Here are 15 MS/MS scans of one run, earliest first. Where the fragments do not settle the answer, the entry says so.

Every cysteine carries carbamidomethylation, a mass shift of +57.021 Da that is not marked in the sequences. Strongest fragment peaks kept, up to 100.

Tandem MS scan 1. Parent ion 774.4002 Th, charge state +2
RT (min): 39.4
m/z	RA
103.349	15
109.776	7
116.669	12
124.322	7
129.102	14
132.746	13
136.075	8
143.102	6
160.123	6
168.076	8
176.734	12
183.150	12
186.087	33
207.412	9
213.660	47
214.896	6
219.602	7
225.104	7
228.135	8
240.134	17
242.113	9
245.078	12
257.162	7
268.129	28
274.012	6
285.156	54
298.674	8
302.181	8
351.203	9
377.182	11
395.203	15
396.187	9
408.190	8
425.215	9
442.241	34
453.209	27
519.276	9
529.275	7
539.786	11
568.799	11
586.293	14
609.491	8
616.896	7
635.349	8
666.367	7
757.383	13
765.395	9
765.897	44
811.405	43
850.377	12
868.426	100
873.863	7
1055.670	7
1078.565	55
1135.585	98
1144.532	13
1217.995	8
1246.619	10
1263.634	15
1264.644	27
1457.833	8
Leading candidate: QGVQGPIGPQGSP[+15.9949]GPR
Probability: 0.65
Peak assignments: 168.08 -> b2-H2O, 186.09 -> b2, 228.14 -> internal VQ, 257.16 -> a3, 268.13 -> b3-NH3, 285.16 -> b3, 395.20 -> b4-H2O, 396.19 -> b4-NH3, 425.22 -> y4-NH3, 442.24 -> y4, 453.21 -> b5-NH3, 529.28 -> y5, 539.79 -> y11(2+), 586.29 -> y6, 765.40 -> precursor-H2O(2+), 811.41 -> y8, 868.43 -> y9, 1078.57 -> y11, 1135.59 -> y12, 1246.62 -> y13-NH3, 1263.63 -> y13

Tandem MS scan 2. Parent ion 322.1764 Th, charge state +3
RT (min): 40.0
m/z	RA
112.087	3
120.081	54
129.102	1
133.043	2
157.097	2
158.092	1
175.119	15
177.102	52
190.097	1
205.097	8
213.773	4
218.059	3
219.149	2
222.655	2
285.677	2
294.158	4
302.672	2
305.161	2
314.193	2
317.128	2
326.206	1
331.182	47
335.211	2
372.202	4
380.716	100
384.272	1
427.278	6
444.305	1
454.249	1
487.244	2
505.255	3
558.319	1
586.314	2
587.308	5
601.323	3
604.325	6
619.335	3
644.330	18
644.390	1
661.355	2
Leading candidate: GFVGCIRR
Probability: 0.99
PTMs: only the fixed ones | Formula: C41H69N15O10S
Peak assignments: 112.09 -> immonium R-NH3, 120.08 -> immonium F, 129.10 -> internal VG-CO, 133.04 -> immonium C(cam), 157.10 -> internal VG, 158.09 -> y1-NH3, 175.12 -> y1, 177.10 -> a2, 205.10 -> b2, 218.06 -> internal GC, 222.66 -> y3(2+), 294.16 -> y4-NH3(2+), 302.67 -> y4(2+), 314.19 -> y2-NH3, 317.13 -> internal VGC, 331.18 -> y5(2+), 372.20 -> y6-NH3(2+), 380.72 -> y6(2+), 427.28 -> y3-NH3, 444.31 -> y3, 454.25 -> y7(2+), 487.24 -> internal GCIR, 587.31 -> y4-NH3, 644.33 -> y5-NH3, 661.36 -> y5

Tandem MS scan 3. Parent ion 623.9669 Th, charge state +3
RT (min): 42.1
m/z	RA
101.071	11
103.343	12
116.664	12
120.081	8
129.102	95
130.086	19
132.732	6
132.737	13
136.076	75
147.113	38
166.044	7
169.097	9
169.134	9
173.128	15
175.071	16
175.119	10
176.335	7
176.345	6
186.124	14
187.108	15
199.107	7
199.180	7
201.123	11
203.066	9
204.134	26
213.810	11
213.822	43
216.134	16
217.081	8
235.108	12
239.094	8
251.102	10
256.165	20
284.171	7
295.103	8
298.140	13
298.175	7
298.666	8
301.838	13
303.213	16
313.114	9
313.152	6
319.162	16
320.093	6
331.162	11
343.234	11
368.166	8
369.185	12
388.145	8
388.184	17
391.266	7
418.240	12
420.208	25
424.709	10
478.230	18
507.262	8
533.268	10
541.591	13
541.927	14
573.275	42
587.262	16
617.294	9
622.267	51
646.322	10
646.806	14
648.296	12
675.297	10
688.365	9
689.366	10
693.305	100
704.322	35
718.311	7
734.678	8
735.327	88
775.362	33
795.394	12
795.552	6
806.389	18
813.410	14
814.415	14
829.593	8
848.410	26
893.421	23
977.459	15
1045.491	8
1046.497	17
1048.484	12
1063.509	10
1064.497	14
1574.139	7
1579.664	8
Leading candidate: DSQGKPVTYSIASDTDGK picked at isotope +1
Probability: 0.99
PTMs: none | Formula: C78H125N21O32
Peak assignments: 101.07 -> immonium Q, 129.10 -> y1-H2O, 130.09 -> y1-NH3, 136.08 -> immonium Y, 147.11 -> y1, 175.07 -> a2, 186.12 -> y2-H2O, 187.11 -> y2-NH3, 203.07 -> b2, 204.13 -> y2, 298.18 -> internal PVT, 313.11 -> b3-H2O, 319.16 -> y3, 388.15 -> b4, 420.21 -> y4, 622.27 -> y6, 675.30 -> y7-H2O, 693.31 -> y7, 795.39 -> b8-H2O, 806.39 -> y8, 813.41 -> b8, 814.42 -> b8 13C, 893.42 -> y9, 1045.49 -> b10-H2O, 1046.50 -> b10-H2O 13C, 1063.51 -> b10

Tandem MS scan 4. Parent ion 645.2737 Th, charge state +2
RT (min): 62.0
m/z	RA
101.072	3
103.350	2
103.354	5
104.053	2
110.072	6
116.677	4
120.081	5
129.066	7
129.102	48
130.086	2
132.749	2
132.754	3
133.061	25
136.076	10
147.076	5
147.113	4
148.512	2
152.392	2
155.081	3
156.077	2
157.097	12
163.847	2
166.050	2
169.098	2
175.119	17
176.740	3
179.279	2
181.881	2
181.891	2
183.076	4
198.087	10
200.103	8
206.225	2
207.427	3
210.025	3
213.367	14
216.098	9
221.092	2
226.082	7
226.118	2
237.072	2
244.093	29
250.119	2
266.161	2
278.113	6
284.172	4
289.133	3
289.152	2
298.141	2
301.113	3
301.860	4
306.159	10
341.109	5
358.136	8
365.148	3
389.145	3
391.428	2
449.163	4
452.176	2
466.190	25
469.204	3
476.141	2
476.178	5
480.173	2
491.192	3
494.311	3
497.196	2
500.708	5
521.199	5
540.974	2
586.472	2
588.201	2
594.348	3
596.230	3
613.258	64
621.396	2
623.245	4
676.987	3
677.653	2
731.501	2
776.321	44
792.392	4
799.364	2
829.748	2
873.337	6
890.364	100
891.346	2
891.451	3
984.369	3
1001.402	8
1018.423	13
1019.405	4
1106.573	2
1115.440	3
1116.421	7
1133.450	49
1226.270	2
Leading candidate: GVN[+0.9840]QNYFCMR
Probability: 0.98
PTMs: deamidation on N3 | Formula: C54H80N16O17S2
Peak assignments: 101.07 -> immonium Q, 104.05 -> immonium M, 120.08 -> immonium F, 129.10 -> a2, 136.08 -> immonium Y, 157.10 -> b2, 175.12 -> y1, 216.10 -> internal N[+0.9840]Q-CO, 244.09 -> internal N[+0.9840]Q, 250.12 -> internal NY-CO, 278.11 -> internal NY, 289.13 -> y2-NH3, 306.16 -> y2, 358.14 -> internal N[+0.9840]QN, 449.16 -> y3-NH3, 466.19 -> y3, 497.20 -> b5-NH3, 521.20 -> internal N[+0.9840]QNY, 596.23 -> y4-NH3, 613.26 -> y4, 776.32 -> y5, 873.34 -> y6-NH3, 890.36 -> y6, 1001.40 -> y7-NH3, 1018.42 -> y7, 1116.42 -> y8-NH3, 1133.45 -> y8

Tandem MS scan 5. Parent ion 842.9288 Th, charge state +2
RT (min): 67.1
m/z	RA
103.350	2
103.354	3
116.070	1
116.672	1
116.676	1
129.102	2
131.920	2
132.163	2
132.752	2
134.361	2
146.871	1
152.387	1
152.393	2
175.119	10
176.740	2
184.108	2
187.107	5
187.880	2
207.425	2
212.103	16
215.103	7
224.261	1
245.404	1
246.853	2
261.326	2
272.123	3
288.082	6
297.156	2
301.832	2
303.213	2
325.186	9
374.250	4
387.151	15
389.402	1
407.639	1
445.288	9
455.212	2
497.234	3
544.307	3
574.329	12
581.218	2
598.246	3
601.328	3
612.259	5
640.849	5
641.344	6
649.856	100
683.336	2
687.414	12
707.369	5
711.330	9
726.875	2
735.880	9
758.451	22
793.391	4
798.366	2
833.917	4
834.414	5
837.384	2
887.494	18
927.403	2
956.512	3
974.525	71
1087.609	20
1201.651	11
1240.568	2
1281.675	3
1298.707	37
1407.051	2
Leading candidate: VDGN[+0.9840]PNLSAALEEAKR
Probability: 0.99
PTMs: deamidation on N4 | Formula: C70H117N21O27
Peak assignments: 175.12 -> y1, 184.11 -> internal PN-CO, 187.11 -> a2, 212.10 -> internal PN, 215.10 -> b2, 272.12 -> b3, 288.08 -> internal DGN[+0.9840], 303.21 -> y2, 325.19 -> internal PNL, 374.25 -> y3, 387.15 -> b4, 544.31 -> y10(2+), 581.22 -> b6-NH3, 598.25 -> b6, 601.33 -> y11(2+), 640.85 -> y12-H2O(2+), 641.34 -> y12-NH3(2+), 649.86 -> y12(2+), 683.34 -> a7, 707.37 -> y13(2+), 711.33 -> b7, 726.88 -> y14-H2O(2+), 735.88 -> y14(2+), 793.39 -> y15(2+), 798.37 -> b8, 833.92 -> precursor-H2O(2+), 834.41 -> precursor-NH3(2+), 887.49 -> y8, 956.51 -> y9-H2O, 974.53 -> y9, 1087.61 -> y10, 1201.65 -> y11, 1281.68 -> y12-NH3, 1298.71 -> y12

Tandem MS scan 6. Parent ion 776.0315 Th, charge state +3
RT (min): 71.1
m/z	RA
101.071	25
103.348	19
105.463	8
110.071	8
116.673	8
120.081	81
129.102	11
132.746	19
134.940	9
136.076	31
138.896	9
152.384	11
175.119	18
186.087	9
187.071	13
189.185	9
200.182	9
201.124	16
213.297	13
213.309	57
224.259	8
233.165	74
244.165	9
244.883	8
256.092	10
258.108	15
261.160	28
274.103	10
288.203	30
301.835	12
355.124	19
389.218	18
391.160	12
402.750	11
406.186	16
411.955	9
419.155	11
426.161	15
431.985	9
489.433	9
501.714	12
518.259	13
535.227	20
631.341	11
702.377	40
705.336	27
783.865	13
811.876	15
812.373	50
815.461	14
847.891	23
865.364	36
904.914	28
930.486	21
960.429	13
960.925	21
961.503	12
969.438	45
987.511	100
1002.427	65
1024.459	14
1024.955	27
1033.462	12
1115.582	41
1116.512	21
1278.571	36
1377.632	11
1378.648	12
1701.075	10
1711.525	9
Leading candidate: FLQENAGSTVYLHCAVEACR picked at isotope +1
Probability: 0.90
Alternative assignments: FLQEN[+0.9840]AGSTVYLHCAVEACR (0.10)
The extra dalton could be deamidation or an isotope peak.
PTMs: only the fixed ones | Formula: C99H153N29O32S2
Peak assignments (top candidate): 101.07 -> immonium Q, 110.07 -> immonium H, 120.08 -> immonium F, 136.08 -> immonium Y, 175.12 -> y1, 233.17 -> a2, 261.16 -> b2, 389.22 -> b3, 406.19 -> y3, 501.71 -> y8(2+), 518.26 -> b4, 535.23 -> y4, 705.34 -> y6, 811.88 -> y14(2+), 812.37 -> y14(2+) 13C, 865.36 -> y7, 960.43 -> y17-NH3(2+), 960.93 -> y17-NH3(2+) 13C, 1002.43 -> y8, 1024.46 -> y18-NH3(2+), 1024.96 -> y18-NH3(2+) 13C, 1278.57 -> y10, 1377.63 -> y11

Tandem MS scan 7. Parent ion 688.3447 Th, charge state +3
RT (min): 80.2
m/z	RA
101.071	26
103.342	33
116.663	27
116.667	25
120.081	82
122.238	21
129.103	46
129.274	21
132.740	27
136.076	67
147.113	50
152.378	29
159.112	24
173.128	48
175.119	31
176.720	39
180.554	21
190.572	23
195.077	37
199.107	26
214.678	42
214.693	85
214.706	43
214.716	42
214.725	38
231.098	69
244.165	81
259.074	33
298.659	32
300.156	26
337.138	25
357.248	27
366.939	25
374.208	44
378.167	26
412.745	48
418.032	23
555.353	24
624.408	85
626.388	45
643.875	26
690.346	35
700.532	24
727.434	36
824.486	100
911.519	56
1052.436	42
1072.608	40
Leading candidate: TEFLGCSAGEVSPTAPTPLK picked at isotope +1
Probability: 0.99
PTMs: only the fixed ones | Formula: C90H144N22O31S
Peak assignments: 120.08 -> immonium F, 129.10 -> y1-H2O, 147.11 -> y1, 231.10 -> b2, 357.25 -> y3, 378.17 -> b3, 412.75 -> y8(2+), 555.35 -> y5, 626.39 -> y6, 727.43 -> y7, 824.49 -> y8, 911.52 -> y9, 1052.44 -> b10

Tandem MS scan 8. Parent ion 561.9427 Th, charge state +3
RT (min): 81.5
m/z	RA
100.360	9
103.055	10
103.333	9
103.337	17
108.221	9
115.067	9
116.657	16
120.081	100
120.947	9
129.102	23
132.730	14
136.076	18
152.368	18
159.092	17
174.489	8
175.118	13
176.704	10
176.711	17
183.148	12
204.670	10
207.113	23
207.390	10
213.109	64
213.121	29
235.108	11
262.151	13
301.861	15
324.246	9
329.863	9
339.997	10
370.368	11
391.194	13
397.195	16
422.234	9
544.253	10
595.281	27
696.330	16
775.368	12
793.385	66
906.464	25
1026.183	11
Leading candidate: FSNWN[+0.9840]KLPTGFESR
Probability: 0.45
Alternative assignments: FSN[+0.9840]WNKLPTGFESR (0.45)
Peak assignments (top candidate): 120.08 -> immonium F, 159.09 -> immonium W, 175.12 -> y1, 207.11 -> a2, 235.11 -> b2, 262.15 -> y2, 391.19 -> y3, 397.20 -> y7(2+), 544.25 -> internal NWN[+0.9840]K, 595.28 -> y5, 696.33 -> y6, 775.37 -> y7-H2O, 793.39 -> y7, 906.46 -> y8

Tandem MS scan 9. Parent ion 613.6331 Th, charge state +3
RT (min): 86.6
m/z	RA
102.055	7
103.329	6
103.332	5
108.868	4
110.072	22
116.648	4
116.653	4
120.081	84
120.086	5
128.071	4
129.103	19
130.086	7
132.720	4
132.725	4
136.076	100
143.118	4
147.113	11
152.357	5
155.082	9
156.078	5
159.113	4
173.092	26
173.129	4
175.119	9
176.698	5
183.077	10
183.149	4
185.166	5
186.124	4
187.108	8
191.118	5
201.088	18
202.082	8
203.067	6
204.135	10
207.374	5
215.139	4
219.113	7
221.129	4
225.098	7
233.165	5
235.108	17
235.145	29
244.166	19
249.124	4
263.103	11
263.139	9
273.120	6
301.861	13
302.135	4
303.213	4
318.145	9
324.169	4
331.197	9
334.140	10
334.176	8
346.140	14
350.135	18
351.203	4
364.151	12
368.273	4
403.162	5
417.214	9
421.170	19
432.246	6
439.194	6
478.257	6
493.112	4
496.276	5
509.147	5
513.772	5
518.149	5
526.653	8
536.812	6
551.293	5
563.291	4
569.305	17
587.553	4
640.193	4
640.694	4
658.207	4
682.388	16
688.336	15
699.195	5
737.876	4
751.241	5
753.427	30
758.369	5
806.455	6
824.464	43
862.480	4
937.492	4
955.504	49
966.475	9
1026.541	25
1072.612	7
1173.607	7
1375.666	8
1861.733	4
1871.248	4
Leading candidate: EAYVSDFAMAAIHTSPK picked at isotope +1
Probability: 0.99
PTMs: none | Formula: C82H124N20O26S
Peak assignments: 102.06 -> a1, 110.07 -> immonium H, 120.08 -> immonium F, 129.10 -> y1-H2O, 130.09 -> y1-NH3, 136.08 -> immonium Y, 147.11 -> y1, 159.11 -> internal VS-CO, 173.09 -> a2, 183.08 -> b2-H2O, 187.11 -> internal VS, 191.12 -> internal FA-CO, 201.09 -> b2, 203.07 -> internal SD, 219.11 -> internal FA, 235.11 -> internal AY, 235.15 -> internal YV-CO, 244.17 -> y2, 263.10 -> internal DF, 263.14 -> internal YV, 302.14 -> internal VSD, 331.20 -> y3, 334.14 -> internal DFA, 334.18 -> internal AYV, 346.14 -> b3-H2O, 350.14 -> internal SDF, 364.15 -> b3, 421.17 -> internal SDFA, 432.25 -> y4, 478.26 -> y9(2+), 513.77 -> y10(2+), 551.29 -> y5-H2O, 569.31 -> y5, 682.39 -> y6, 688.34 -> y13(2+), 737.88 -> y14(2+), 753.43 -> y7, 806.46 -> y8-H2O, 824.46 -> y8, 937.49 -> y9-H2O, 955.50 -> y9, 1026.54 -> y10, 1173.61 -> y11, 1375.67 -> y13

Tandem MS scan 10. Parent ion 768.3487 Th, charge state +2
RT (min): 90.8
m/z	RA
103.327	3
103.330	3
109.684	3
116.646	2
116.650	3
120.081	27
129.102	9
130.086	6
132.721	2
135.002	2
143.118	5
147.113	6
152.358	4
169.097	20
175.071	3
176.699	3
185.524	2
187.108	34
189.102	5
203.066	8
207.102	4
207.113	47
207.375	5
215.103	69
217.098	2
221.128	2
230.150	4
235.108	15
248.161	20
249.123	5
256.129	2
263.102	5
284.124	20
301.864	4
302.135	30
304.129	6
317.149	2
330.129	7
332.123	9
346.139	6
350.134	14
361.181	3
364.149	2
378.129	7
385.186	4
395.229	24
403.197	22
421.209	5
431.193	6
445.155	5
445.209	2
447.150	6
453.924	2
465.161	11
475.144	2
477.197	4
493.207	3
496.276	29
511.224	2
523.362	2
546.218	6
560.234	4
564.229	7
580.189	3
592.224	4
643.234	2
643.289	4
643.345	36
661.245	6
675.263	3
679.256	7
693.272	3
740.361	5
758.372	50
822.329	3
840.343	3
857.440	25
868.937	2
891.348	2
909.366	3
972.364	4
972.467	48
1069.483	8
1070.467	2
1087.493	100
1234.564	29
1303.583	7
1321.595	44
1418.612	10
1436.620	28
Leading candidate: VDSFDDVDFTFTK
Probability: 0.99
PTMs: none | Formula: C70H98N14O25
Peak assignments: 120.08 -> immonium F, 129.10 -> y1-H2O, 130.09 -> y1-NH3, 147.11 -> y1, 175.07 -> internal DS-CO, 187.11 -> a2, 203.07 -> internal DS, 207.11 -> internal SF-CO, 215.10 -> b2, 217.10 -> internal SF-H2O, 221.13 -> internal FT-CO, 230.15 -> y2-H2O, 235.11 -> internal SF, 248.16 -> y2, 249.12 -> internal FT, 263.10 -> internal FD, 284.12 -> b3-H2O, 302.14 -> b3, 330.13 -> internal DDV, 332.12 -> internal DSF-H2O, 346.14 -> internal DFT-H2O, 350.13 -> internal DSF, 364.15 -> internal DFT, 378.13 -> internal FDD, 395.23 -> y3, 431.19 -> b4-H2O, 445.16 -> internal DDVD, 465.16 -> internal DSFD, 477.20 -> internal FDDV, 496.28 -> y4, 546.22 -> b5-H2O, 564.23 -> b5, 643.35 -> y5, 661.25 -> b6-H2O, 679.26 -> b6, 740.36 -> y6-H2O, 758.37 -> y6, 857.44 -> y7, 972.47 -> y8, 1069.48 -> y9-H2O, 1070.47 -> y9-NH3, 1087.49 -> y9, 1234.56 -> y10, 1303.58 -> y11-H2O, 1321.60 -> y11, 1418.61 -> y12-H2O, 1436.62 -> y12

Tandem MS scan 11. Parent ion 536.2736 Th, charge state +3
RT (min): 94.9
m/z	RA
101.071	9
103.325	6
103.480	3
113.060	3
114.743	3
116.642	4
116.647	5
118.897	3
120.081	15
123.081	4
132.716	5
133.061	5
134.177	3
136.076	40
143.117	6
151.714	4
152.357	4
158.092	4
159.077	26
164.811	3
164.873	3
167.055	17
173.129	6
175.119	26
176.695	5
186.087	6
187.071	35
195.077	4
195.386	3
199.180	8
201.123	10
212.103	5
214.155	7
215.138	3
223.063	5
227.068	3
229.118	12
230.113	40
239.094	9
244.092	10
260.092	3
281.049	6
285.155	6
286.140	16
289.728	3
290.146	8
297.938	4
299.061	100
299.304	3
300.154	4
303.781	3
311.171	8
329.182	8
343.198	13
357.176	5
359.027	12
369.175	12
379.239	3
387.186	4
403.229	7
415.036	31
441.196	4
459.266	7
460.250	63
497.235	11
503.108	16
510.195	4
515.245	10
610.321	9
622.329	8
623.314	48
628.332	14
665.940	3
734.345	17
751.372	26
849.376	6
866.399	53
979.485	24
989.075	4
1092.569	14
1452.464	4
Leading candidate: N[+0.9840]AVTQIIDQYGIDR
Probability: 0.98
PTMs: deamidation on N1 | Formula: C69H111N19O25
Peak assignments: 101.07 -> immonium Q, 136.08 -> immonium Y, 158.09 -> y1-NH3, 159.08 -> a2, 173.13 -> internal VT-CO, 175.12 -> y1, 187.07 -> b2, 201.12 -> internal VT, 212.10 -> internal TQ-H2O, 229.12 -> internal ID, 230.11 -> internal TQ, 244.09 -> internal DQ, 286.14 -> b3, 290.15 -> y2, 311.17 -> internal VTQ-H2O, 329.18 -> internal VTQ, 343.20 -> internal TQI, 357.18 -> internal IDQ, 369.18 -> b4-H2O, 387.19 -> b4, 403.23 -> y3, 460.25 -> y4, 497.24 -> b5-H2O, 515.25 -> b5, 610.32 -> b6-H2O, 623.31 -> y5, 628.33 -> b6, 734.35 -> y6-NH3, 751.37 -> y6, 849.38 -> y7-NH3, 866.40 -> y7, 979.49 -> y8, 1092.57 -> y9

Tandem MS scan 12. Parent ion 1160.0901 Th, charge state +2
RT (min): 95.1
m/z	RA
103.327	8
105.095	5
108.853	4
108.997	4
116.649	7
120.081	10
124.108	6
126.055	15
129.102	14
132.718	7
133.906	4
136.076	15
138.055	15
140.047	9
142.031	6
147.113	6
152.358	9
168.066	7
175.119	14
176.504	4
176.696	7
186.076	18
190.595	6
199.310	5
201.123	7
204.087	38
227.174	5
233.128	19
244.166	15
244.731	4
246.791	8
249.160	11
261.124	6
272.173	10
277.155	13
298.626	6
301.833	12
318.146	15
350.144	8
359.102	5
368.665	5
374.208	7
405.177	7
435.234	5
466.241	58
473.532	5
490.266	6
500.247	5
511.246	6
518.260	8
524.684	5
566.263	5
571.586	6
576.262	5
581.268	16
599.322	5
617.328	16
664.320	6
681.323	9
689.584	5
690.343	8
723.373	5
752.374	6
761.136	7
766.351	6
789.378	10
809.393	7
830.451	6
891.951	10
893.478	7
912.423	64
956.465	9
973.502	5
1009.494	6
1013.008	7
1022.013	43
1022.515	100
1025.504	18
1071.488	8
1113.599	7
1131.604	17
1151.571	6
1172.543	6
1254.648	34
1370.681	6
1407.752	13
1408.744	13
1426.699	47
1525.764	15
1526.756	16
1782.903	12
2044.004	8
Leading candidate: LYPYGSLVGDTKLPSFN[+0.9840]QYR
Probability: 0.98
PTMs: deamidation on N17 | Formula: C108H159N25O32
Peak assignments: 120.08 -> immonium F, 136.08 -> immonium Y, 175.12 -> y1, 249.16 -> a2, 277.16 -> b2, 318.15 -> internal PYG, 374.21 -> b3, 405.18 -> internal PYGS, 466.24 -> y3, 518.26 -> internal PYGSL, 581.27 -> y4, 617.33 -> internal PYGSLV, 681.32 -> b6, 891.95 -> y16(2+), 893.48 -> b8, 912.42 -> y7, 1013.01 -> y18-H2O(2+), 1022.01 -> y18(2+), 1022.52 -> y18(2+) 13C, 1025.50 -> y8, 1151.57 -> precursor-NH3(2+), 1254.65 -> y10, 1407.75 -> b13, 1408.74 -> b13 13C, 1426.70 -> y12, 1525.76 -> y13, 1526.76 -> y13 13C, 1782.90 -> y16

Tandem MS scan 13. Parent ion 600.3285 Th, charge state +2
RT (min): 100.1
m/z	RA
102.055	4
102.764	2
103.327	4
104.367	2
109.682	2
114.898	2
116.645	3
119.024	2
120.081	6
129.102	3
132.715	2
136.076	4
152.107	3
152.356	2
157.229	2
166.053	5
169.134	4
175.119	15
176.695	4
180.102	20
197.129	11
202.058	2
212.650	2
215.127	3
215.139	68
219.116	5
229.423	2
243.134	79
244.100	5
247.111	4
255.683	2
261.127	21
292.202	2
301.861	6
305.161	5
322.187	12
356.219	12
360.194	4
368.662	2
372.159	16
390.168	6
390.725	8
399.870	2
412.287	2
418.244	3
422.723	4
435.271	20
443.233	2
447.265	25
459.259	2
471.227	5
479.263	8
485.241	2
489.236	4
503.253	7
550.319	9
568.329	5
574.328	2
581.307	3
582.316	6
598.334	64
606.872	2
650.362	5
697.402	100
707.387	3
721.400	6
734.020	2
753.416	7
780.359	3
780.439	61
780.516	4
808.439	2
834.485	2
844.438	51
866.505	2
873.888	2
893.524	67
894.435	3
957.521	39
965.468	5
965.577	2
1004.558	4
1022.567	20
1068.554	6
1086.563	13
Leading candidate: LEIM[+15.9949]VYLFR
Probability: 0.99
PTMs: oxidation on M4 | Formula: C57H90N12O14S
Peak assignments: 102.06 -> immonium E, 120.08 -> immonium F, 136.08 -> immonium Y, 175.12 -> y1, 215.14 -> a2, 219.12 -> internal M[+15.9949]V-CO, 243.13 -> b2, 247.11 -> internal M[+15.9949]V, 261.13 -> internal IM[+15.9949], 305.16 -> y2-NH3, 322.19 -> y2, 356.22 -> b3, 360.19 -> internal IM[+15.9949]V, 372.16 -> internal EIM[+15.9949]-H2O, 390.17 -> internal EIM[+15.9949], 390.73 -> y6-CH4SO(2+), 418.24 -> y3-NH3, 422.72 -> y6(2+), 435.27 -> y3, 447.27 -> y7-CH4SO(2+), 479.26 -> y7(2+), 485.24 -> b4-H2O, 489.24 -> internal EIM[+15.9949]V, 503.25 -> b4, 568.33 -> precursor-CH4SO(2+), 581.31 -> y4-NH3, 598.33 -> y4, 697.40 -> y5, 780.44 -> y6-CH4SO, 844.44 -> y6, 893.52 -> y7-CH4SO, 957.52 -> y7, 1022.57 -> y8-CH4SO, 1068.55 -> y8-H2O, 1086.56 -> y8

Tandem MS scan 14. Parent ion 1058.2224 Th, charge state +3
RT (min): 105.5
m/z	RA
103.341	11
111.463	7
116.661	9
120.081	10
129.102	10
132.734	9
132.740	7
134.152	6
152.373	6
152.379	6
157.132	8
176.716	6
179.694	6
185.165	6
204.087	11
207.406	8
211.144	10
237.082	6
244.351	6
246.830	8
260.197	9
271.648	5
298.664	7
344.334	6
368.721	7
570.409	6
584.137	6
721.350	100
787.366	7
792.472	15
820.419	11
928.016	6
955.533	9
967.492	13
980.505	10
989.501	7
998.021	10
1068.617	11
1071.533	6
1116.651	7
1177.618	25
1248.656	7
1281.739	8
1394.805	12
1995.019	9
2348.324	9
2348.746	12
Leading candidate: SAPRPALVYINVLDANDNAPIFVPAEYNK picked at isotope +1
Probability: 0.90
PTMs: none | Formula: C145H223N37O43
Peak assignments: 120.08 -> immonium F, 129.10 -> y1-H2O, 211.14 -> internal PI, 721.35 -> y6, 792.47 -> b8, 820.42 -> y7, 955.53 -> b9, 967.49 -> y8, 989.50 -> b19-NH3(2+), 998.02 -> b19(2+), 1068.62 -> b10, 1177.62 -> y10, 1248.66 -> y11, 1281.74 -> b12, 1394.81 -> b13, 1995.02 -> b19

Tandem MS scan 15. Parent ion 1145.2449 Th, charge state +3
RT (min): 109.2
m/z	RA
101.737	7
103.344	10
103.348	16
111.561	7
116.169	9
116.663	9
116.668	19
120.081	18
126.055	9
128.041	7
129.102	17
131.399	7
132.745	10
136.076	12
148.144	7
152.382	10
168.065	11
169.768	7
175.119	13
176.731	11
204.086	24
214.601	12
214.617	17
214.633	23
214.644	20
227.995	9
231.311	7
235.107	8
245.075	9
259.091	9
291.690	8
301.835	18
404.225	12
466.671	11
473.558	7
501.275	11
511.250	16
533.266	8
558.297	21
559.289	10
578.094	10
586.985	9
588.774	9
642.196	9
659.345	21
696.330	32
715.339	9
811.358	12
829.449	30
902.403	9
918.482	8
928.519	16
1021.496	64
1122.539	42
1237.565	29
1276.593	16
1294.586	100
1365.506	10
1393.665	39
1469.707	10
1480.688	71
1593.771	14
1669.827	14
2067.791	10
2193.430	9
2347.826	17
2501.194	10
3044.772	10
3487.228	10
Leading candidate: YSLEGTSVFKIDEVTGLISVGDTPLDYETQR picked at isotope +1
Probability: 0.90
PTMs: none | Formula: C152H238N36O54
Peak assignments: 120.08 -> immonium F, 136.08 -> immonium Y, 175.12 -> y1, 245.08 -> internal DE, 404.23 -> y3, 511.25 -> y8(2+), 533.27 -> y4, 696.33 -> y5, 811.36 -> y6, 1021.50 -> y8, 1122.54 -> y9, 1237.57 -> y10, 1294.59 -> y11, 1393.67 -> y12, 1469.71 -> b13, 1480.69 -> y13, 1593.77 -> y14, 1669.83 -> b15

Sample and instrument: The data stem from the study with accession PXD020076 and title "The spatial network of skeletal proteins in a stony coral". The sample was prepared from Stylophora pistillata. The study maps spatial protein–protein interactions among the organic matrix proteins embedded in the skeleton of the stony coral Stylophora pistillata. Cleaned, powdered skeleton was chemically cross-linked with BS3, then decalcified in EDTA, giving EDTA-soluble and EDTA-insoluble protein fractions. Cross-linked peptides were identified by tandem mass spectrometry to build interaction networks. Sample conditions: material: skeleton (cleaned skeletal powder); treatment: BS3 cross-linking; extract: EDTA-soluble skeletal organic matrix. For digestion, trypsin was used. Source instrument: Q Exactive HF.